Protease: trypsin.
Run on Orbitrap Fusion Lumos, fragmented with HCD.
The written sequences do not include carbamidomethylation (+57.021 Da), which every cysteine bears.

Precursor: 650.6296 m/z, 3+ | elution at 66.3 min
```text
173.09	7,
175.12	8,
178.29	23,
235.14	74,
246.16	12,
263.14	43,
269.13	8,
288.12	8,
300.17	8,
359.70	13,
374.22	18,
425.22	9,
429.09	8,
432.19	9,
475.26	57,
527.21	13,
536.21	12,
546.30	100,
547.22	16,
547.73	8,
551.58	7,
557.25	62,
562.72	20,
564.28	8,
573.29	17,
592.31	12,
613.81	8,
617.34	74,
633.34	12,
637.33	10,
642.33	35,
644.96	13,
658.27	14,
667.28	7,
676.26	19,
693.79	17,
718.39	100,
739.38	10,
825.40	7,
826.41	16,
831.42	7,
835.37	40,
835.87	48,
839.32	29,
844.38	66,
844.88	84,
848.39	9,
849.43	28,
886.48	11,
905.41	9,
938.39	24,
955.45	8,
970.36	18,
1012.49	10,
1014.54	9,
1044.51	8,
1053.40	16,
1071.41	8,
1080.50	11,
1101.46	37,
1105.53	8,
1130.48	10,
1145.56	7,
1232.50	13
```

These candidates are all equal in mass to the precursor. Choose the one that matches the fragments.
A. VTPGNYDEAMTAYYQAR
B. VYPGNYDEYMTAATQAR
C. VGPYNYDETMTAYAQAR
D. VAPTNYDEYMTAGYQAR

B, sequence VYPGNYDEYMTAATQAR. The counts of b and y ions that match are 3 for A, 16 for B, 5 for C and 3 for D.

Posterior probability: 99%
Peak labels: 546.30 is y5 | 718.39 is y7 | 844.88 is y15++ 13C | 235.14 is a2 | 617.34 is y6 | 844.38 is y15++ | 475.26 is y4 | 835.87 is y15-H2O++ 13C | 263.14 is b2 | 835.37 is y15-H2O++ | 1101.46 is b9 | 849.43 is y8 | 938.39 is b8 | 676.26 is int. PGNYDE | 374.22 is y3 | 547.22 is int. PGNYD | 359.70 is y7++ | 1232.50 is b10 | 644.96 is p-NH3+++ | 246.16 is y2 | 1012.49 is y9 | 432.19 is int. YPGN | 425.22 is y8++ | 269.13 is int. PGN | 175.12 is y1 | 300.17 is y6-H2O++ | 831.42 is y8-H2O | 173.09 is int. TA